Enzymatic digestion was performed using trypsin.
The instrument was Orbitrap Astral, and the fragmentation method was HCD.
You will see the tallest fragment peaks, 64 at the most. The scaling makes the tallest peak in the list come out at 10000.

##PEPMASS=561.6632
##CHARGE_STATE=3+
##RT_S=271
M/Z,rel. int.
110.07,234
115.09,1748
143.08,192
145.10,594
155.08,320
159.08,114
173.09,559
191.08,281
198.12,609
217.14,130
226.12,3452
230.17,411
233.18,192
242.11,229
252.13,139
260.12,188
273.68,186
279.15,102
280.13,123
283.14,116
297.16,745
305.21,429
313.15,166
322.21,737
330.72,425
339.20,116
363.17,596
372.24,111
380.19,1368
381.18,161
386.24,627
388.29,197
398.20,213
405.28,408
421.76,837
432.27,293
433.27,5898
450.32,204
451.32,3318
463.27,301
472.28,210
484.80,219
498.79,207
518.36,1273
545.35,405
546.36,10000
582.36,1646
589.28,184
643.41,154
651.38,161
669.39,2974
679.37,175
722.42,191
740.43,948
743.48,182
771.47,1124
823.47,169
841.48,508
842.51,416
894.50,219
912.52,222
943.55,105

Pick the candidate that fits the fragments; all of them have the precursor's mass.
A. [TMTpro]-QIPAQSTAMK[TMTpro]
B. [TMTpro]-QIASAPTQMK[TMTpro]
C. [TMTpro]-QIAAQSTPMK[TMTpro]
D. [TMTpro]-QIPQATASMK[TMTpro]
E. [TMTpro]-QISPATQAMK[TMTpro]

Pick D, [TMTpro]-QIPQATASMK[TMTpro].

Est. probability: 99%
Explained peaks: 145.10 [int. AT-CO], 155.08 [int. AT-H2O], 159.08 [int. AS], 173.09 [int. AT], 198.12 [int. PQ-CO], 226.12 [int. PQ], 242.11 [int. TAS-H2O], 260.12 [int. TAS], 297.16 [int. PQA], 305.21 [tag ion], 339.20 [int. IPQ], 398.20 [int. PQAT], 405.28 [a1], 433.27 [b1], 451.32 [y1], 518.36 [a2], 546.36 [b2], 582.36 [y2], 643.41 [b3], 651.38 [y3-H2O], 669.39 [y3], 722.42 [y4-H2O], 740.43 [y4], 743.48 [a4], 771.47 [b4], 823.47 [y5-H2O], 841.48 [y5], 842.51 [b5], 894.50 [y6-H2O], 912.52 [y6], 943.55 [b6]